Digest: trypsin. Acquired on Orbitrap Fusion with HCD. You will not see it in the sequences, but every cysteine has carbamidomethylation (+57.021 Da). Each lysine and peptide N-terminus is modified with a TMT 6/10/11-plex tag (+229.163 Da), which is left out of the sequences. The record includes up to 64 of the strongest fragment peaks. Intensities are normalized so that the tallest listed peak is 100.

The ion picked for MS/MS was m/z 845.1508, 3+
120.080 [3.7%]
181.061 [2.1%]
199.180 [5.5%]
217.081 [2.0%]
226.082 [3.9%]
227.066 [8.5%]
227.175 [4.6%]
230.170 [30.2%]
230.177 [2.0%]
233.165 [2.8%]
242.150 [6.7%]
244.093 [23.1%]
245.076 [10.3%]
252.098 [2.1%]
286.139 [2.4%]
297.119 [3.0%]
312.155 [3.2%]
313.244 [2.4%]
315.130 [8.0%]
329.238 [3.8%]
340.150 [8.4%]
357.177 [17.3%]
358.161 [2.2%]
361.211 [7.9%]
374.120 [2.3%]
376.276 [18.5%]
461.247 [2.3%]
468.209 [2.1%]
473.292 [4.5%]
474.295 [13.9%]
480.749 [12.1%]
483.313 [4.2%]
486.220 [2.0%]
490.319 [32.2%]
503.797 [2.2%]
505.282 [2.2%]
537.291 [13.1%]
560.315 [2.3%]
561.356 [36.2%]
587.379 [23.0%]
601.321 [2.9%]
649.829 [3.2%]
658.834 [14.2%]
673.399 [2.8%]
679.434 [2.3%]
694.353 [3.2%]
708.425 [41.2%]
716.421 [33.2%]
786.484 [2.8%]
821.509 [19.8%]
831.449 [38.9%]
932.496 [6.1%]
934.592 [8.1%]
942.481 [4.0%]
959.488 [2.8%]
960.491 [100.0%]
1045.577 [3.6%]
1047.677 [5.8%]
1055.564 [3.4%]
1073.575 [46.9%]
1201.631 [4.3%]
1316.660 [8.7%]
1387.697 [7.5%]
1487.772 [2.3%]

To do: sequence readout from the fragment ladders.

The 3+ precursor ion, m/z 845.1508, has neutral mass 2532.431 Da.

y series, C-terminal residue first, counted from water plus a proton (19.018):
y1 376.276: +357.258 = K(+229.16)
y2 490.319: +114.043 = N
y3 561.356: +71.037 = A
y4 708.425: +147.069 = F
y5 821.509: +113.084 = L/I
y6 934.592: +113.083 = L/I
y7 1047.677: +113.085 = L/I
Last y ion to whole peptide (MH+): 1485.76 = unidentified residues

b series, reading in from the N-terminus, initial value a proton (1.007):
b1 361.211: +360.204 = M with the terminal +229.16
b2 474.295: +113.084 = L/I
b3 587.379: +113.084 = L/I
b4 716.421: +129.042 = E
b5 831.449: +115.028 = D
b6 960.491: +129.042 = E
b7 1073.575: +113.084 = L/I
b8 1201.631: +128.056 = Q
b9 1316.660: +115.029 = D
b10 1387.697: +71.037 = A

Given the precursor mass, the b ion at 1387.697 and the y ion at 1047.677 break bonds that are 99.07 apart: V

The peptide that matches is MLLEDELQDAVLLLFANK, with a calculated mass of 2532.428 Da. The mass differences alone cannot distinguish L from I.

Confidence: 99%
Annotated peaks: 120.080 imm(F) | 199.180 internal LL-CO | 217.081 internal ED-CO | 227.066 internal ED-H2O | 227.175 internal LL | 230.170 tag ion | 242.150 internal LQ | 244.093 internal QD | 245.076 internal ED | 286.139 internal DAV | 315.130 internal QDA | 340.150 internal LED-H2O | 357.177 internal LQD | 358.161 internal LED | 361.211 b1 | 374.120 internal EDE | 376.276 y1 | 473.292 y2-NH3 | 474.295 b2 | 486.220 internal DELQ | 490.319 y2 | 561.356 y3 | 587.379 b3 | 708.425 y4 | 716.421 b4 | 821.509 y5 | 831.449 b5 | 932.496 a6 | 934.592 y6 | 942.481 b6-H2O | 960.491 b6 | 1045.577 a7 | 1047.677 y7 | 1055.564 b7-H2O | 1073.575 b7 | 1201.631 b8 | 1316.660 b9 | 1387.697 b10